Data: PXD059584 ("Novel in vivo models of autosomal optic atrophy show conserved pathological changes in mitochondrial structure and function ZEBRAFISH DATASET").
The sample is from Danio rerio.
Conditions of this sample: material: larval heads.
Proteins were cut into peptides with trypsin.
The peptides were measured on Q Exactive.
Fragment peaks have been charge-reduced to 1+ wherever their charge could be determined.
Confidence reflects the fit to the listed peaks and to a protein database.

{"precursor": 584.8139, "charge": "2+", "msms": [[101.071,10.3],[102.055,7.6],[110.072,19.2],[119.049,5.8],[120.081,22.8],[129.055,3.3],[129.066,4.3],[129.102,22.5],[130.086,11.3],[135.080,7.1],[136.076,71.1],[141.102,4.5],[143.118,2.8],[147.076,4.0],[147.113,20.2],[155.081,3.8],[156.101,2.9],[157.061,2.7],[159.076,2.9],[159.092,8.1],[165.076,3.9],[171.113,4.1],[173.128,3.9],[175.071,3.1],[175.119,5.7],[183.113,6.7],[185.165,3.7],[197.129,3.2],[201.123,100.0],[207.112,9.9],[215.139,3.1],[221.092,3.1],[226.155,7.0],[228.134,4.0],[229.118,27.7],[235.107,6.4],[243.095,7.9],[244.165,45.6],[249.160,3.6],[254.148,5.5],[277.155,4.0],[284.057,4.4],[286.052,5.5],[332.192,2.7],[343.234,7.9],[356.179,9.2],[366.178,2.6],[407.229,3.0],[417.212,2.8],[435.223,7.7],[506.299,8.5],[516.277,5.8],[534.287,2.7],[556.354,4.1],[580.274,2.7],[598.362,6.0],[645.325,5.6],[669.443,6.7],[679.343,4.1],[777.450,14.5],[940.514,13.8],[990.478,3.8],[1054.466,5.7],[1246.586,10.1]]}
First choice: DLYGTLYVPK
Conf.: secure, 99%
Calculated monoisotopic mass: 1167.6176 Da
Share of listed intensity explained: 60%
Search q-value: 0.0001
Protein match: Sarcosine dehydrogenase, mitochondrial isoform X1 (sardh, A0AC58GJ37)
Stretches of unproven order: D1-L2, G4-L6
Fragment assignments: 147.113 is y1; 244.165 is y2; 343.234 is y3; 506.299 is y4; 777.450 is y7; 940.514 is y8; 229.118 is b2; 129.102 is y1-18; 130.086 is y1-17; 226.155 is y2-18; 645.325 is b6-18; 201.123 is a2; 159.076 is int. GT; 197.129 is int. VP; 215.139 is int. TL; 221.092 is int. YG; 249.160 is int. LY-28; 277.155 is int. LY; 435.223 is int. LYGT; 136.076 is imm Y